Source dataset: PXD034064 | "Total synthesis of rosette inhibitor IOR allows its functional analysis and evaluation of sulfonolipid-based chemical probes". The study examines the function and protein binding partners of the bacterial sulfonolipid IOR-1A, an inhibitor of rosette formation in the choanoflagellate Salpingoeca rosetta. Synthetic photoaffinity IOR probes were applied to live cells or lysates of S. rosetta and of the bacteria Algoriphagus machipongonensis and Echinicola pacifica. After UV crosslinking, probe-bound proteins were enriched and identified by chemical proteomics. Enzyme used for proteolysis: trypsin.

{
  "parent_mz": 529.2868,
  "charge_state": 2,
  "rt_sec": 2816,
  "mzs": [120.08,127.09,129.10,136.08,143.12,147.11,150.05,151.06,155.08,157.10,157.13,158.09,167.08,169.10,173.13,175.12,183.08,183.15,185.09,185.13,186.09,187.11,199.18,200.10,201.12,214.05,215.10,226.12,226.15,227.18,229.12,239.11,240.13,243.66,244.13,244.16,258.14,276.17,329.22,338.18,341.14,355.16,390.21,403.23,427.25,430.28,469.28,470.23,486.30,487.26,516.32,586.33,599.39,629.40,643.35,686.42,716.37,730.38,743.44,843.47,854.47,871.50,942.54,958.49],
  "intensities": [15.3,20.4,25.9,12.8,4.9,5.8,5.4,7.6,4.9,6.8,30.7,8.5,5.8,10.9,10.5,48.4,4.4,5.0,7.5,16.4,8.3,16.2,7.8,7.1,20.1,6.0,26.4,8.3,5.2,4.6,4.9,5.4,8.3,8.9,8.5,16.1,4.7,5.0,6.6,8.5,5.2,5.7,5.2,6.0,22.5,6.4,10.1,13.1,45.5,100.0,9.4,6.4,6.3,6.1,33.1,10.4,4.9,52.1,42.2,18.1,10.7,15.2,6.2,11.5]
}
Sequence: VDLSGVPGASR
Reliability: 0.99
Chemical formula: C44H76N14O16 | Precursor error: +2.5 ppm | Cleavages seen: 8 of 10 | From protein: Vacuolar protein sorting-associated protein 45 (PTSG_00838, F2TXM2) | Protein positions: 249-259 | Stretches of unproven order: G8-S10
Peak labels: y1-NH3 = 158.09; y1 = 175.12; a2 = 187.11; b2 = 215.10; internal-PGA = 226.12; internal-LSG-H2O = 240.13; y5++ = 244.13; internal-LSG = 258.14; y4 = 390.21; y5-NH3 = 470.23; y5 = 487.26; y6 = 586.33; y7 = 643.35; y8 = 730.38; y9 = 843.47; y10 = 958.49